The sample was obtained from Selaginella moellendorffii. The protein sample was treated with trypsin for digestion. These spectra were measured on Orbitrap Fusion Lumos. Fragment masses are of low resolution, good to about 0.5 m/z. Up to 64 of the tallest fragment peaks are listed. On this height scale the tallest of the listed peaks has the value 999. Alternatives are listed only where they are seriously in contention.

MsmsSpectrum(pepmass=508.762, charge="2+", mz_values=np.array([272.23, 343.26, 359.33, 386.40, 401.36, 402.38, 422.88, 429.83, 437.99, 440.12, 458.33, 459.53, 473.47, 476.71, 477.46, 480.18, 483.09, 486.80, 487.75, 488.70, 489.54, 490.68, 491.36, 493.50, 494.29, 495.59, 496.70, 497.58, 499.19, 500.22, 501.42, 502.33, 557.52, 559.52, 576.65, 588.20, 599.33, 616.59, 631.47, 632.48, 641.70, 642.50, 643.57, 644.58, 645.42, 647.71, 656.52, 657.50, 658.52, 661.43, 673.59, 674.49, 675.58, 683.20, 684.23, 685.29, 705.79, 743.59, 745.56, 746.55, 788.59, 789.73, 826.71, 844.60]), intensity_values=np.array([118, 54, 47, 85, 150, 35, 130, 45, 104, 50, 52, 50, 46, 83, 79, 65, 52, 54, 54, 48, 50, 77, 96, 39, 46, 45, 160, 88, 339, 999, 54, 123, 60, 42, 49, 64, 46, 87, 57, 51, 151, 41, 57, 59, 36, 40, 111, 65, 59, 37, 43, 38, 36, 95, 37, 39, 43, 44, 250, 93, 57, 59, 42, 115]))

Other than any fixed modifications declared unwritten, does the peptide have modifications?
No, none.

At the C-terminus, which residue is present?
R, that is, arginine.

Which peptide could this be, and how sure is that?
1) TAVNMVEPR (99%)

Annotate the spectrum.
401.36 -> y3, 631.47 -> y5, 844.60 -> y7, 422.88 -> y7++, 386.40 -> b4, 616.59 -> b6, 272.23 -> y2 or b3, 745.56 -> y6 or b7, 402.38 -> y3 isotope